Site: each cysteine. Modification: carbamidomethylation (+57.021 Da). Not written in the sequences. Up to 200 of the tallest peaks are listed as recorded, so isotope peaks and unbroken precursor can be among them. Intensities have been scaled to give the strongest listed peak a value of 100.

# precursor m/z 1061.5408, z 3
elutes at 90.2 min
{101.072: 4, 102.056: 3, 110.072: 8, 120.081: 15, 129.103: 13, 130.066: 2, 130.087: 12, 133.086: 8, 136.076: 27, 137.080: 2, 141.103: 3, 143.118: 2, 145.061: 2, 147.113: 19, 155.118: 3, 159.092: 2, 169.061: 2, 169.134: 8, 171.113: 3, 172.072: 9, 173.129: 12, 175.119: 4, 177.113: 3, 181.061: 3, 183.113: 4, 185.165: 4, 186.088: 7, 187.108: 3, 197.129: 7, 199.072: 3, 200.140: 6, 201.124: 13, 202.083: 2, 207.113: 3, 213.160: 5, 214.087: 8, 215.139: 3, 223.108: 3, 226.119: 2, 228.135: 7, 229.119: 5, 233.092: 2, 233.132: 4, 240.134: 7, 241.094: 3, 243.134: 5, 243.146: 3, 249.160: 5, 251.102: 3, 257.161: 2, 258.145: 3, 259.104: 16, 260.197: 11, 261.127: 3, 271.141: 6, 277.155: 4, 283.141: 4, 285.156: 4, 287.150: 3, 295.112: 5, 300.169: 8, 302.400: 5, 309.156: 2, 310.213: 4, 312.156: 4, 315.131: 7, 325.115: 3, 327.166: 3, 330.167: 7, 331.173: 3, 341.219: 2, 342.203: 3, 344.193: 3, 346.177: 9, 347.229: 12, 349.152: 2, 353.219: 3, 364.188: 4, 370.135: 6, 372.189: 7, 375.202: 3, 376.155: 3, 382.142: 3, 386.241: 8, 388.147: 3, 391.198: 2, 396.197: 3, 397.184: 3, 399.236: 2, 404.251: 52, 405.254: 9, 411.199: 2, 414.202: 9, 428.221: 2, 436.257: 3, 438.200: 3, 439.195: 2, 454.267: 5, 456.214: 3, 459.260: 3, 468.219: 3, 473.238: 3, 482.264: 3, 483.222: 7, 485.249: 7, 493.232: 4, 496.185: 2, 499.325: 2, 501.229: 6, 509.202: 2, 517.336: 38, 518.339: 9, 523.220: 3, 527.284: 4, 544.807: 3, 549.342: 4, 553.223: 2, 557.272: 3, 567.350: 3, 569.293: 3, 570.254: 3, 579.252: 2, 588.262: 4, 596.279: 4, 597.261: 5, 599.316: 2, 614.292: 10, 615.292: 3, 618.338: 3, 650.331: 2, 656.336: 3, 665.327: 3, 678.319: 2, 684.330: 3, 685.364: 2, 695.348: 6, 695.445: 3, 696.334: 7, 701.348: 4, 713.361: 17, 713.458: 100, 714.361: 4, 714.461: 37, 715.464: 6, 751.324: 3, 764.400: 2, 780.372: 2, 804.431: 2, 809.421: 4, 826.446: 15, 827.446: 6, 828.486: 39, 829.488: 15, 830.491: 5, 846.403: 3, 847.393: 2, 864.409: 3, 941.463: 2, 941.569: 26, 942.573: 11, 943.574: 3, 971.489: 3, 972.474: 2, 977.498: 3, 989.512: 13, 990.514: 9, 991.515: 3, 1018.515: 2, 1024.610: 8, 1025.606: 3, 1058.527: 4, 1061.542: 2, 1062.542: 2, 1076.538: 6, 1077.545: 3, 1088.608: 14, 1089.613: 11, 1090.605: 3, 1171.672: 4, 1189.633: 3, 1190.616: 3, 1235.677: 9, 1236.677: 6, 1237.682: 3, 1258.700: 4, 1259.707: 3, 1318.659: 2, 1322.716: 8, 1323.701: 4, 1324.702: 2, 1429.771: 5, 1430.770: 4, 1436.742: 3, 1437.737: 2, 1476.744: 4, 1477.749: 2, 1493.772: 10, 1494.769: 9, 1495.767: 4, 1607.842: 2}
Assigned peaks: 713.458 y7, 404.251 y4, 828.486 y8, 517.336 y5, 714.461 y7 iso1, 136.076 immonium Y, 941.569 y9, 147.113 y1, 713.361 b6, 259.104 int(SGN), 826.446 b7, 829.488 y8 iso1, 120.081 immonium F, 1088.608 y10, 989.512 b8, 129.103 y1-18, 201.124 int(SI), 130.087 y1-17, 347.229 y3, 173.129 int(SI-28), 942.573 y9 iso1, 260.197 y2, 1089.613 y10 iso1, 614.292 b5, 1493.772 y14, 414.202 int(NAEV), 1235.677 y11, 990.514 b8 iso1, 346.177 int(LYS-18), 1494.769 y14 iso1, 518.339 y5 iso1, 172.072 int(GN), 405.254 y4 iso1, 169.134 int(PV-28), 1024.610 y10-64, 386.241 y4-18, 300.169 b2, 1322.716 y12, 240.134 int(LGS-18), 186.088 int(NA), 372.189 int(SGNI), 315.131 int(NAE), 485.249 b4, 197.129 int(PV), 330.167 int(SIE), 696.334 b6-17, 228.135 int(NI), 200.140 int(NI-28), 1076.538 b9, 715.464 y7 iso2, 695.348 b6-18, 1236.677 y11 iso1, 827.446 b7 iso1, 597.261 b5-17, 1429.771 y14-64, 213.160 int(VL), 249.160 int(LY-28), 295.112 int(FM[Oxidation]), 243.134 int(IE), 229.119 int(EV), 454.267 int(PVLGS), 830.491 y8 iso2, 312.156 int(DPV), 714.361 b6 iso1, 183.113 int(SI-18), 1495.767 y14 iso2, 1058.527 b9-18, 277.155 int(LY), 185.165 int(VL-28), 233.132 int(M[Oxidation]I-28), 285.156 int(GNI), 310.213 int(PVL), 1476.744 y14-17, 364.188 int(LYS), 1171.672 y11-64, 493.232 int(YSIE), 1430.770 y14-64 iso1, 596.279 b5-18, 283.141 b2-17, 809.421 b7-17, 388.147 int(ESGN), 1077.545 b9 iso1, 171.113 int(IG), 215.139 int(IE-28), 331.173 int(SIE) iso1, 397.184 b3-17, 382.142 int(SFM[Oxidation]), 241.094 int(SGN-18), 102.056 immonium E, 376.155 int(M[Oxidation]ID), 1436.742 y13, 618.338 y11^2+, 523.220 int(FM[Oxidation]ID), 396.197 b3-18, 261.127 int(M[Oxidation]I), 342.203 int(EVL), 615.292 b5 iso1, 258.145 int(LGS), 544.807 y10^2+, 567.350 int(PVLGSI), 695.445 y7-18, 557.272 int(K[GG]NAE), 1025.606 y10-64 iso1, 991.515 b8 iso2, 943.574 y9 iso2, 971.489 b8-18, 1237.682 y11 iso2, 223.108 int(YS-28), 468.219 b4-17, 1189.633 b10, 251.102 int(YS), 499.325 y5-18, 349.152 int(NSF), 972.474 b8-17, 1318.659 b11, 145.061 int(SG), 780.372 b14-17^2+, 233.092 int(YS-18), 1437.737 y13 iso1, 202.083 int(NS), 1061.542 precursor^3+, 496.185 int(NSFM[Oxidation]), 1477.749 y14-17 iso1, 143.118 int(IG-28), 137.080 immonium Y iso1, 685.364 a6
Peptide matches:
* GK[GG]NAEVLYSIESGNIGNSFM[Oxidation]IDPVLGSIK	99%
PTMs: a diglycine remnant of ubiquitin on K2 and oxidation on M20 | Molecular formula: C139H224N36O47S | Share of listed intensity explained: 81% | Bond coverage: 22 of 28 | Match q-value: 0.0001 | Protein match: Protocadherin Fat 1 (FAT1, Q14517) | Position in protein: 1592-1620 | Observed mass: 3181.601 Da

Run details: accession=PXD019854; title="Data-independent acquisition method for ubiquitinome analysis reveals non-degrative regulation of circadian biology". Sample source (organism): Homo sapiens. Conditions of this sample: strain: U2OS; material: cells; treatment: MG132 (proteasome inhibitor); dose: 10 µM; time: 4 h; medium: DMEM with 10% fetal bovine serum; extract: diGly (K-ε-GG) antibody enrichment; fraction: pool P1. enzyme=trypsin. MS2 spectra: HCD, acquired on Q Exactive.